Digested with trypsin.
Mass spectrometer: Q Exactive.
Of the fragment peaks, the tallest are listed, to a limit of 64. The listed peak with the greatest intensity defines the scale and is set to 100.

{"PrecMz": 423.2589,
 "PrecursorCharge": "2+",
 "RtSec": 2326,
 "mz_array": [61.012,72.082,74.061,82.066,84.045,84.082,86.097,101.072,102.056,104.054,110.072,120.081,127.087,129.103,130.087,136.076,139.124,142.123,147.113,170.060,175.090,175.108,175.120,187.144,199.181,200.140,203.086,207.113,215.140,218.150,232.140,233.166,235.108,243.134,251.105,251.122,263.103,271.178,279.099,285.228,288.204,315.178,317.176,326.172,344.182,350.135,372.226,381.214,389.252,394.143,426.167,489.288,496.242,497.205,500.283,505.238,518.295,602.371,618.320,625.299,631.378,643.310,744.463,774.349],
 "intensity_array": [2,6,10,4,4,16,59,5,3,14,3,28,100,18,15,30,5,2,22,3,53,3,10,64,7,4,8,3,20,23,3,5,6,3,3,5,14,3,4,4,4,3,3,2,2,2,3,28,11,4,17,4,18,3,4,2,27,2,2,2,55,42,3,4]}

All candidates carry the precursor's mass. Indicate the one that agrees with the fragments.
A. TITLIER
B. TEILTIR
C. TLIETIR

Best fit: C
Series b and y, matched ions: 4 for A, 5 for B and 7 for C.

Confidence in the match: 99%
Peaks accounted for: 175.120 (y1), 288.204 (y2), 389.252 (y3), 518.295 (y4), 631.378 (y5), 744.463 (y6), 215.140 (b2), 271.178 (y2-NH3), 372.226 (y3-NH3), 500.283 (y4-H2O), 74.061 (a1), 187.144 (a2), 326.172 (internal IET-H2O), 344.182 (internal IET), 84.045 (immonium E-H2O), 86.097 (immonium L/I), 102.056 (immonium E)
Probable co-eluting peptide: AMFDYAK/2 at m/z 423.20, with 147.113 (y1), 203.086 (b2), 218.150 (y2), 381.214 (y3), 496.242 (y4), 643.310 (y5), 774.349 (y6)